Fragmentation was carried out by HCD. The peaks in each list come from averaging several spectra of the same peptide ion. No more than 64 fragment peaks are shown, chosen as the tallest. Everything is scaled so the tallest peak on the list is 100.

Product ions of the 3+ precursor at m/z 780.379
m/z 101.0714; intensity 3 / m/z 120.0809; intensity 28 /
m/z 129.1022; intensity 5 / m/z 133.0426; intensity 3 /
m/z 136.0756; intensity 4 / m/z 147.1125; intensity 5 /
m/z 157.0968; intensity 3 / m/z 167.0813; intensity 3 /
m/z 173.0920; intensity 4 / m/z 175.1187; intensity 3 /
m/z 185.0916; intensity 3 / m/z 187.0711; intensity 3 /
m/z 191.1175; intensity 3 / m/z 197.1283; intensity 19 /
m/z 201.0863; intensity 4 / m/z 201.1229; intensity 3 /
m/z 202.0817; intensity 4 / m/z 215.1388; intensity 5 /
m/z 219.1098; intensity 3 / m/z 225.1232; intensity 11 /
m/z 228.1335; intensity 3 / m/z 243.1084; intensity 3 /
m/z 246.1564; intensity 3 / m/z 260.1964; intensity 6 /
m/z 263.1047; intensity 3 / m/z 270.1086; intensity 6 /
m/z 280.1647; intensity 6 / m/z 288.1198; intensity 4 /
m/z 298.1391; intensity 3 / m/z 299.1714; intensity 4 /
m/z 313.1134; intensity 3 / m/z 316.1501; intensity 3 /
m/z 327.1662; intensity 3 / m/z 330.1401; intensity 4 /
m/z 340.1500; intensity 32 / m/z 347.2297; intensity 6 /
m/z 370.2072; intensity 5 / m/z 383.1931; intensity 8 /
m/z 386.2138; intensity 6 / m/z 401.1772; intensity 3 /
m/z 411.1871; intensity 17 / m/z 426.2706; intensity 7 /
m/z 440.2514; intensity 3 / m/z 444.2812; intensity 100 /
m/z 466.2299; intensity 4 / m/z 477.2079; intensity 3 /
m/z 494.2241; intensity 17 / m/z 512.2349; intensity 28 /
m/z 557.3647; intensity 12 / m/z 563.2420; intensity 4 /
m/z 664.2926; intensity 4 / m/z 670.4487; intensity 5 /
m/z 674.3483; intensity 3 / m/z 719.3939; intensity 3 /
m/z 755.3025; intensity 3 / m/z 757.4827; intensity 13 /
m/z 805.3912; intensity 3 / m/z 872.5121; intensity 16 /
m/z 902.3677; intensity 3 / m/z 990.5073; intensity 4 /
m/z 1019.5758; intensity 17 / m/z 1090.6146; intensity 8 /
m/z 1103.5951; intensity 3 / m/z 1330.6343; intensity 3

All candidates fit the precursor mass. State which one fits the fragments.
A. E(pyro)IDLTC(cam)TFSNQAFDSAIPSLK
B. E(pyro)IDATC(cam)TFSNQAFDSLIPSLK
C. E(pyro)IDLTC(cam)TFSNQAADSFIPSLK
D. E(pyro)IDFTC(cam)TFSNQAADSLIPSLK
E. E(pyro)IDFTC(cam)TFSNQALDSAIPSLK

B, E(pyro)IDATC(cam)TFSNQAFDSLIPSLK.

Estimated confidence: firm
Fragment matches:
444.2812: y4
340.1500: b3
512.2349: b5
120.0809: immonium F
197.1283: a2
411.1871: b4
494.2241: b5-H2O
1019.5758: y9
872.5121: y8
757.4827: y7
557.3647: y5
225.1232: b2
383.1931: a4
1090.6146: y10
426.2706: y4-H2O
260.1964: y2
270.1086: DAT-H2O internal
347.2297: y3
670.4487: y6
147.1125: y1
129.1022: y1-H2O
288.1198: DAT internal
330.1401: SNQ internal
202.0817: SN internal
173.0920: AT internal
185.0916: PS internal
902.3677: b8-H2O
243.1084: NQ internal
101.0714: immonium Q
187.0711: DA internal
263.1047: FD internal
401.1772: SNQA internal
316.1501: DSL internal
133.0426: immonium C(cam)
191.1175: AF-CO internal
755.3025: b7-H2O
167.0813: PS-H2O internal
298.1391: DSL-H2O internal
157.0968: PS-CO internal
477.2079: FSNQ internal
219.1098: AF internal
201.1229: SL internal